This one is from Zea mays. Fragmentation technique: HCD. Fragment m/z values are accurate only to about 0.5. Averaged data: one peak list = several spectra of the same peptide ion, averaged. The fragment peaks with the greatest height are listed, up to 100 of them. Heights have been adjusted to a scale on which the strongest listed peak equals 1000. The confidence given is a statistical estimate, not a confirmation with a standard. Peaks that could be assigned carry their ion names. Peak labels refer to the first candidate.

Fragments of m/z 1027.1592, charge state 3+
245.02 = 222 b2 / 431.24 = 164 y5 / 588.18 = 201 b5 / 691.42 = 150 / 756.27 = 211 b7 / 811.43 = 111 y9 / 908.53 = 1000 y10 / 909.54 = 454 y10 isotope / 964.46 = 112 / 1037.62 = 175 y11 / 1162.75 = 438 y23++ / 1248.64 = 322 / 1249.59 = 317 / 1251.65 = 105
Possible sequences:
1. DEDVEPAPPPPPVAEEEDEEPPVIAAAAAK: 60%